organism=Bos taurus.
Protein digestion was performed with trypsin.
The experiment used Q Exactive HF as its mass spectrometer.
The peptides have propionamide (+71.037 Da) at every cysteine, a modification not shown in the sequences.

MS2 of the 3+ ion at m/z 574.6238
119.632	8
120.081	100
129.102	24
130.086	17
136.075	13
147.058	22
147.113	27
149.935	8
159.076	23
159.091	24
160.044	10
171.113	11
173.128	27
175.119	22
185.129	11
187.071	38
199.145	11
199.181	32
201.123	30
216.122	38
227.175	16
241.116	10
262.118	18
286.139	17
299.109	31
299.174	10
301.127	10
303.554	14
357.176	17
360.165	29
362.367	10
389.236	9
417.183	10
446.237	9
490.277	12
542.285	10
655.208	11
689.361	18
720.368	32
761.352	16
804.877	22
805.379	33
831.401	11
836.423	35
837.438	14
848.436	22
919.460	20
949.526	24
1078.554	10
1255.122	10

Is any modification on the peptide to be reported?
No, none.

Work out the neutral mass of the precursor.
It comes to 1720.850 Da, via (m/z − 1.00728) × 3.

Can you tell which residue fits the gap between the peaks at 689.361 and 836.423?
For a gap of 147.062, the match is phenylalanine (F), with residue mass 147.068.

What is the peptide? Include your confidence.
DAVALCELFNWLEK (0.99)

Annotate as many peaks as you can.
147.113 (y1) | 389.236 (y3) | 689.361 (y5) | 836.423 (y6) | 1078.554 (y8) | 187.071 (b2) | 286.139 (b3) | 357.176 (b4) | 129.102 (y1-H2O) | 130.086 (y1-NH3) | 159.076 (a2) | 120.081 (imm. F) | 159.091 (imm. W)

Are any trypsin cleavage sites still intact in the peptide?
No.

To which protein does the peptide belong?
Xaa-Pro aminopeptidase 1 (XPNPEP1, Q1JPJ2), residues 337 to 350.